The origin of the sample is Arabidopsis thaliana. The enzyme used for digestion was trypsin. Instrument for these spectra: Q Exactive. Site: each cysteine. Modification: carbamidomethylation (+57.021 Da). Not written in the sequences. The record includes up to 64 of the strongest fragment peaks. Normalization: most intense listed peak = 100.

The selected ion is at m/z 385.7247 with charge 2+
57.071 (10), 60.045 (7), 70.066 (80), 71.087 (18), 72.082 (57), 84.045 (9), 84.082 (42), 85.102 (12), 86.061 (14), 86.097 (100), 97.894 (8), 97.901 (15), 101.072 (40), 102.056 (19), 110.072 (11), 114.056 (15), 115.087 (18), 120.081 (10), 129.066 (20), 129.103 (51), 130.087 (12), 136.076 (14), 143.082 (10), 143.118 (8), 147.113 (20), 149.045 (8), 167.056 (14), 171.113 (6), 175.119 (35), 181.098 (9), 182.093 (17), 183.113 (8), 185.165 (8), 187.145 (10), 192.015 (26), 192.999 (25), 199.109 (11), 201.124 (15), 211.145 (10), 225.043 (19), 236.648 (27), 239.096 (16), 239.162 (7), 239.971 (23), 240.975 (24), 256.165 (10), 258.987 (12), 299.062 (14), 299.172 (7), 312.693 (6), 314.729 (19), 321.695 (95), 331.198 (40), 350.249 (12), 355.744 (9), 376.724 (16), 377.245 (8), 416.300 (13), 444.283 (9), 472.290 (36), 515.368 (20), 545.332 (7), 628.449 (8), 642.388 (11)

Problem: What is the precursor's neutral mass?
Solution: Evaluating 2 × (m/z − 1.00728) gives 769.435 Da.

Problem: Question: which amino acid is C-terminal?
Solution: Residue: lysine (K).

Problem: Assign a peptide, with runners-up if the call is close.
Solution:
* GAPTIPSK | firm, 99%

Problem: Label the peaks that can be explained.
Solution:
- S immonium, 60.045
- P immonium, 70.066
- K-NH3 immonium, 84.082
- L/I immonium, 86.097
- a2+, 101.072
- b2+, 129.066
- y1-H2O+, 129.103
- y1-NH3+, 130.087
- y1+, 147.113
- y6-H2O++, 312.693
- y6++, 321.695
- y3+, 331.198
- y4+, 444.283
- y5+, 545.332
- y6+, 642.388

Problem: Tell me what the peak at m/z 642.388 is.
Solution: It is y6+ at m/z 642.388: the last 6 residues (PTIPSK), charge 1+.

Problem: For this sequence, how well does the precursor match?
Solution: Referenced to the computed m/z of 385.7240, the error is +1.9 ppm.

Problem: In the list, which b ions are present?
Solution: b2.

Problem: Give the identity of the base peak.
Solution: The peak at m/z 86.097 is assigned to L/I immonium, which represents the immonium ion of leucine or isoleucine.